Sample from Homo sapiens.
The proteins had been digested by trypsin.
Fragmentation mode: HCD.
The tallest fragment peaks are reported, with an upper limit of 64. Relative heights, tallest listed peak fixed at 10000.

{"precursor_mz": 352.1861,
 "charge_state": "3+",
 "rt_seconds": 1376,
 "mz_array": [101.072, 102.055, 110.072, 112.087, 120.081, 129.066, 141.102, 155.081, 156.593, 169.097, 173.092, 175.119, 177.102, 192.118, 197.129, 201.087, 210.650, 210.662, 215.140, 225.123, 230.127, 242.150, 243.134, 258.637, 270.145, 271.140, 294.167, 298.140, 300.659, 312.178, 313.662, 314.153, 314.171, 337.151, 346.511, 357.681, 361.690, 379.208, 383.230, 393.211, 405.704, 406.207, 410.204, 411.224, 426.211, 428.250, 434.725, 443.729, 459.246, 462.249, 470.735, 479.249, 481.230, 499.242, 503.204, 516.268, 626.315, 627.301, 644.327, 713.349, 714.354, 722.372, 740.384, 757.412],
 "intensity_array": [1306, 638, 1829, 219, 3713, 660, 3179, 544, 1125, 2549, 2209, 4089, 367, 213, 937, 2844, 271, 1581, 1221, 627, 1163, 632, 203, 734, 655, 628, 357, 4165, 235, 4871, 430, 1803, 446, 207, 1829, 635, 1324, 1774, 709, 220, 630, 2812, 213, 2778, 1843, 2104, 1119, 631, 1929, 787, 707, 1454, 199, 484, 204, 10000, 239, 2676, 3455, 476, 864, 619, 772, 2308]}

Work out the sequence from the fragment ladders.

Precursor m/z = 352.1861, charge = 3+, neutral mass = 1053.536 Da.

y ladder as read from the C-terminus, with water plus a proton (19.018) as the base:
y1 175.119: +156.101 = R
y2 312.178: +137.059 = H
y3 459.246: +147.068 = F
y4 516.268: +57.022 = G
y5 644.327: +128.059 = Q
y6 757.412: +113.085 = L/I
Going from the last y ion to the whole peptide (MH+): 297.13 = an open gap

b series (read from the N-terminus; start 1.007, a proton):
b2 169.097: +168.090 = a gap that fits A + P (order open)
b3 298.140: +129.043 = E
b4 411.224: +113.084 = L/I

Sequence with mass gaps: (168.090 Da)ELQGFHR. Leu and Ile weigh the same, so both are written L.

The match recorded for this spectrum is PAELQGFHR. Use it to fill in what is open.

168.090 = PA (calculated 168.090)
Its calculated mass is 1053.536 Da, and the precursor gives 1053.536.

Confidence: very strong
Fragment matches:
| m/z | ion |
|---|---|
| 175.119 | y1 |
| 312.178 | y2 |
| 156.593 | y2^2 |
| 459.246 | y3 |
| 230.127 | y3^2 |
| 516.268 | y4 |
| 258.637 | y4^2 |
| 644.327 | y5 |
| 757.412 | y6 |
| 379.208 | y6^2 |
| 443.729 | y7^2 |
| 479.249 | y8^2 |
| 169.097 | b2 |
| 298.140 | b3 |
| 411.224 | b4 |
| 294.167 | y2-H2O |
| 499.242 | y4-NH3 |
| 627.301 | y5-NH3 |
| 314.153 | y5-NH3^2 |
| 740.384 | y6-NH3 |
| 434.725 | y7-H2O^2 |
| 470.735 | y8-NH3^2 |
| 393.211 | b4-H2O |
| 141.102 | a2 |
| 270.145 | a3 |
| 383.230 | a4 |
| 346.511 | parent-NH3^3 |
| 173.092 | internal-AE-CO |
| 201.087 | internal-AE |
| 215.140 | internal-EL-CO |
| 225.123 | internal-EL-H2O |
| 242.150 | internal-LQ |
| 243.134 | internal-EL |
| 314.171 | internal-AEL |
| 101.072 | immonium Q |
| 102.055 | immonium E |
| 110.072 | immonium H |
| 112.087 | immonium R-NH3 |
| 120.081 | immonium F |